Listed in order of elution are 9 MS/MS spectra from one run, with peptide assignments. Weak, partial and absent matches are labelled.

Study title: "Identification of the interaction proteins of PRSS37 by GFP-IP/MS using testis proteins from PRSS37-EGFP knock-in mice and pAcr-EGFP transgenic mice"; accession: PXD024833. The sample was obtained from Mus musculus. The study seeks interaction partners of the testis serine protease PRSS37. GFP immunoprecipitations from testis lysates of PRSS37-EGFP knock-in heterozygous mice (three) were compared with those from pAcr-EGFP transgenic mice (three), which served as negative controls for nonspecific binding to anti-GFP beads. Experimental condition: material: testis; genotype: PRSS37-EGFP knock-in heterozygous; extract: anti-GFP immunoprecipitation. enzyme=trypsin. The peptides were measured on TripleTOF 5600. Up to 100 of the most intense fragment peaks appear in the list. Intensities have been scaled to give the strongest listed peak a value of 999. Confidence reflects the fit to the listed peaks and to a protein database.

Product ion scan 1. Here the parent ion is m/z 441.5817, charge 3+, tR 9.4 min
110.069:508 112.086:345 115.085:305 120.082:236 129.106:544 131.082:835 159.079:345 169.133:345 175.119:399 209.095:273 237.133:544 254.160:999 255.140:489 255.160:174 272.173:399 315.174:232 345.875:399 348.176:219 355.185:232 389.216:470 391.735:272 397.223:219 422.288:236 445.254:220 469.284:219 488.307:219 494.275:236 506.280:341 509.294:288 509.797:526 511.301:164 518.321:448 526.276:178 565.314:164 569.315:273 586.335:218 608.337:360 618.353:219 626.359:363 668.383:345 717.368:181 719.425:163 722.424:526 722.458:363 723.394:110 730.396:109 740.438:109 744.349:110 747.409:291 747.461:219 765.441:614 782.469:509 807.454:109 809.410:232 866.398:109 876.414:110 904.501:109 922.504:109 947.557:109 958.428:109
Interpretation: SAEPRPVSARPR
Conf.: very strong
Elemental formula: C55H95N21O17; Organism: Mus musculus; Order not shown by the fragments: P4-R5, P6-V7, S8-R10
Peak assignments:
* 175.119 = y(1)
* 272.173 = y(2)
* 586.335 = y(5)
* 782.469 = y(7)
* 391.735 = y(7)(2+)
* 518.321 = y(9)(2+)
* 618.353 = y(11)(2+)
* 159.079 = b(2)
* 526.276 = b(10)(2+)
* 254.160 = y(2)-H2O
* 569.315 = y(5)-NH3
* 668.383 = y(6)-NH3
* 765.441 = y(7)-NH3
* 509.797 = y(9)-NH3(2+)
* 131.082 = a(2)
* 511.301 = int PVSAR
* 112.086 = imm. R-NH3

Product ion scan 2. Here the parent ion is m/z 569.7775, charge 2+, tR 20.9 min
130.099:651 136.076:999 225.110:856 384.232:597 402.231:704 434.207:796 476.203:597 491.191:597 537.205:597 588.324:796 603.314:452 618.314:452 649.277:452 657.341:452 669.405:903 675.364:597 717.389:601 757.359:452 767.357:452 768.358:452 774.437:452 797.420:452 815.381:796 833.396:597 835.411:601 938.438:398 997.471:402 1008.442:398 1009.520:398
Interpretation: unassigned

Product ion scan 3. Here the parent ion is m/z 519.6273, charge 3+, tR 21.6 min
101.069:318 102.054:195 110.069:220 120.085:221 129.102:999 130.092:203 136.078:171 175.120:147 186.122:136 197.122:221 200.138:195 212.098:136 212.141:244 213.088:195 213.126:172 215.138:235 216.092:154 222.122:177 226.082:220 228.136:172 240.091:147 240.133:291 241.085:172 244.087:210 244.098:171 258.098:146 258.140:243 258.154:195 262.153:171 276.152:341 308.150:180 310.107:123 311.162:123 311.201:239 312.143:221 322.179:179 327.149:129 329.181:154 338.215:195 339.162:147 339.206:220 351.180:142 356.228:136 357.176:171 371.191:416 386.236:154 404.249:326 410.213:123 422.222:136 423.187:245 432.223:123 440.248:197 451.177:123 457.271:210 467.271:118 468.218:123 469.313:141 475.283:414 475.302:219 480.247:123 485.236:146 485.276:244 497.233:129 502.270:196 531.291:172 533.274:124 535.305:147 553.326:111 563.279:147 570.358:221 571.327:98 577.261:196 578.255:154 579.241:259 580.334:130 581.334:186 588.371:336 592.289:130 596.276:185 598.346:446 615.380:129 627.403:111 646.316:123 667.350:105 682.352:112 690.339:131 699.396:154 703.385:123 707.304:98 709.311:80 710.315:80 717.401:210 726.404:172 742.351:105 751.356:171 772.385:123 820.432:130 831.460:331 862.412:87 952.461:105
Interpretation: KVQELQNEIAKEK
Conf.: very strong
Elemental formula: C67H117N19O23; Organism: Mus musculus; Order not shown by the fragments: K1-Q3, E12-K13
Peak assignments:
* 276.152 = y(2)
* 404.249 = y(3)
* 475.283 = y(4)
* 588.371 = y(5)
* 717.401 = y(6)
* 831.460 = y(7)
* 356.228 = b(3)
* 485.276 = b(4)
* 598.346 = b(5)
* 726.404 = b(6)
* 129.102 = y(1)-H2O
* 258.140 = y(2)-H2O
* 386.236 = y(3)-H2O
* 457.271 = y(4)-H2O
* 570.358 = y(5)-H2O
* 699.396 = y(6)-H2O
* 338.215 = b(3)-H2O
* 339.206 = b(3)-NH3
* 580.334 = b(5)-H2O
* 581.334 = b(5)-NH3
* 952.461 = b(8)-NH3
* 533.274 = b(9)-NH3(2+)
* 329.181 = int AKE
* 339.162 = int VQE-H2O
* 357.176 = int VQE
* 371.191 = int QEL
* 485.236 = int ELQN
* 101.069 = imm. Q
* 102.054 = imm. E

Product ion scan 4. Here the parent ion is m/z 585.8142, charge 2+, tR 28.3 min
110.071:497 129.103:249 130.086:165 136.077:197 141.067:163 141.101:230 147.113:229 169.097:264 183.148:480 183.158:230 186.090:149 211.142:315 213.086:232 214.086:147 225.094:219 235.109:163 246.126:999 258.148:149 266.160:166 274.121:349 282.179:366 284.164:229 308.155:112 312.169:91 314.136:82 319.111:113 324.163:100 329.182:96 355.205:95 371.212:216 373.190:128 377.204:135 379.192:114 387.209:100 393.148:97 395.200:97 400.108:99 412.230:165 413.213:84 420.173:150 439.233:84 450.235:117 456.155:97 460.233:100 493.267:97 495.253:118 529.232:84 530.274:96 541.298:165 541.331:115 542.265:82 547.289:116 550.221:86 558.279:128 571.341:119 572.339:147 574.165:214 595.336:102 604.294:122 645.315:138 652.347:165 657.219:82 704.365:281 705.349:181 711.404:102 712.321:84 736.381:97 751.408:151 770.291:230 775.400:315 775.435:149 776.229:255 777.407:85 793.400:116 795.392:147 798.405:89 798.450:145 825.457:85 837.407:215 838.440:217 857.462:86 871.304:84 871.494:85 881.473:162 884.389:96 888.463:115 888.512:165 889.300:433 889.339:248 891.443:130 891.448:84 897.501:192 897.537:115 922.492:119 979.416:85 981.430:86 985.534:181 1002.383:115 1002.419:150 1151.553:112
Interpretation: C[Carbamidomethyl]IVSSIVHQK
Conf.: moderate
Peak assignments:
* 147.113 = y(1)
* 412.230 = y(3)
* 711.404 = y(6)
* 798.450 = y(7)
* 897.501 = y(8)
* 274.121 = b(2)
* 373.190 = b(3)
* 129.103 = y(1)-H2O
* 130.086 = y(1)-NH3
* 258.148 = y(2)-NH3
* 395.200 = y(3)-NH3
* 246.126 = a(2)
* 110.071 = imm. H

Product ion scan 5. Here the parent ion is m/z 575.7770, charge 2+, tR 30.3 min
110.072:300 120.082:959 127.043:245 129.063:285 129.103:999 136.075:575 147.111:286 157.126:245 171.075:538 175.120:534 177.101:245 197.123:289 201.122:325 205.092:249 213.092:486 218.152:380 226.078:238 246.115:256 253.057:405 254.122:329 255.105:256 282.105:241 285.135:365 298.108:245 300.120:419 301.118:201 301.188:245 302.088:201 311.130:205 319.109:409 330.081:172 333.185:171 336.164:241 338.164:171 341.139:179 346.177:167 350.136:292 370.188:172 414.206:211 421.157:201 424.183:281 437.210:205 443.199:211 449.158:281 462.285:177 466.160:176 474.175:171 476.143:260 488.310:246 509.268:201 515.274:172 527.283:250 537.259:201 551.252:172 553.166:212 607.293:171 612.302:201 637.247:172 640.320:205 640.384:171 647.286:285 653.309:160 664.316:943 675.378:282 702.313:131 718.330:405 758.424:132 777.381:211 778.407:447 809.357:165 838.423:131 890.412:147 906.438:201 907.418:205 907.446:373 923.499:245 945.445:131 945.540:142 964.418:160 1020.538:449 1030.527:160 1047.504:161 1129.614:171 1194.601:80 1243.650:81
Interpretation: unidentified

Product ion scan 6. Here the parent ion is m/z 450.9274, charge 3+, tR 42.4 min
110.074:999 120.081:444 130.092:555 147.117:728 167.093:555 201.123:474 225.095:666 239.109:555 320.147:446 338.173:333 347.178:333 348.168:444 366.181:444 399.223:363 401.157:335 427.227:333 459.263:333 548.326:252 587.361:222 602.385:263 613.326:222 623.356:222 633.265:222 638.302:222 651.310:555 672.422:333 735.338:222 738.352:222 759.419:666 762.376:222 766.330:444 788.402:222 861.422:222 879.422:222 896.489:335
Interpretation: unidentified

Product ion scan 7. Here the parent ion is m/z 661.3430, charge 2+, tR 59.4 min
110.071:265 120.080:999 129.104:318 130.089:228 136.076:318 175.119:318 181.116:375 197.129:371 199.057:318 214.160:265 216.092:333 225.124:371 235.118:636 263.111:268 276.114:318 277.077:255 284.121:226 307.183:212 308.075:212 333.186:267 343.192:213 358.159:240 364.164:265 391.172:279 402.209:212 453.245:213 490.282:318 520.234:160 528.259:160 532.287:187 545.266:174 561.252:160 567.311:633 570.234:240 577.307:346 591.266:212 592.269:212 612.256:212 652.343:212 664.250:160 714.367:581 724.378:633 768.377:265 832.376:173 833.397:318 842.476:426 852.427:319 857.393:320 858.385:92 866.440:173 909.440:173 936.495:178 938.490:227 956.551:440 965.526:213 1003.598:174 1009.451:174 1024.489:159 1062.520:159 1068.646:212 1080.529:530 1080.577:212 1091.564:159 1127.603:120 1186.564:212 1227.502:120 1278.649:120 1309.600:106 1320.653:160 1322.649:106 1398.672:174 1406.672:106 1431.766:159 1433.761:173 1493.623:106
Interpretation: QIDLQFSFAPR
Conf.: moderate
Peak assignments:
* 175.119 = y(1)
* 490.282 = y(4)
* 577.307 = y(5)
* 724.378 = y(6)
* 852.427 = y(7)
* 965.526 = y(8)
* 1080.529 = y(9)
* 1062.520 = y(9)-H2O
* 225.124 = b(2)-NH3
* 652.343 = prec-H2O(2+)
* 120.080 = imm. F

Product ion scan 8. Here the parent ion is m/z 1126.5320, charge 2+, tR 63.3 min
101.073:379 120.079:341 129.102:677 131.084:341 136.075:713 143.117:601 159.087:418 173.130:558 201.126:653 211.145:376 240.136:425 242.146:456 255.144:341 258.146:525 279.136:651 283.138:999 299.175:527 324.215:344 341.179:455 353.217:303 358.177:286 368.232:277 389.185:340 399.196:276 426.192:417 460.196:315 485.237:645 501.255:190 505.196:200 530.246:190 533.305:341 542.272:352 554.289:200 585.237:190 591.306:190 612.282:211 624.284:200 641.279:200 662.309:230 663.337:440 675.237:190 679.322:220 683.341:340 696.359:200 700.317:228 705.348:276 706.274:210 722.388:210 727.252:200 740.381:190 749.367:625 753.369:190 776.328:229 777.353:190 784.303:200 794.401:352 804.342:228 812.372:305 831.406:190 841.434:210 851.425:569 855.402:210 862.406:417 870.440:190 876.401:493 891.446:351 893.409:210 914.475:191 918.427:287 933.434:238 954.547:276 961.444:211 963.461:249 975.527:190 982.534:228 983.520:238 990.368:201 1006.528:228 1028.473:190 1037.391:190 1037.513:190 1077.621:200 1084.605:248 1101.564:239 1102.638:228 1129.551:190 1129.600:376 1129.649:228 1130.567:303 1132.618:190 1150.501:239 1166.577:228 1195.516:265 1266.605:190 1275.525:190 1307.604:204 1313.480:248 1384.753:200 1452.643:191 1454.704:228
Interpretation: unassigned

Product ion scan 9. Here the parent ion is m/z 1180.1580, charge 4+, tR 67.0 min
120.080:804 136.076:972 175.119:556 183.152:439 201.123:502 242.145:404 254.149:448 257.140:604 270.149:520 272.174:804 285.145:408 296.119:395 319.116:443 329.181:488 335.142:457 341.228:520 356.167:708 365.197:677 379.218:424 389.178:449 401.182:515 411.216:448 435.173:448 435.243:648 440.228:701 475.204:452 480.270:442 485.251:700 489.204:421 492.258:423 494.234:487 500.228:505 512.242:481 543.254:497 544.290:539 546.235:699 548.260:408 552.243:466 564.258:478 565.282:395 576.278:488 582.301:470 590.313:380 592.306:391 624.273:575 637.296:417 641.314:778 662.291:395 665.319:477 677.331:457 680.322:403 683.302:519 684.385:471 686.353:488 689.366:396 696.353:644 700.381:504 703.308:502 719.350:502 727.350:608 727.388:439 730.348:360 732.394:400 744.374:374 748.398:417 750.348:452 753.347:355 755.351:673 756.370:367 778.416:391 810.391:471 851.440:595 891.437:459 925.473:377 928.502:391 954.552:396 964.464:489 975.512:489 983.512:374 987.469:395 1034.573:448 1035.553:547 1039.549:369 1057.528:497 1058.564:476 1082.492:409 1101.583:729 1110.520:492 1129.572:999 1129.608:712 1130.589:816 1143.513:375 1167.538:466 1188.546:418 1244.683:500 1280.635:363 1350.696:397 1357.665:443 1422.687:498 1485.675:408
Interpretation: none found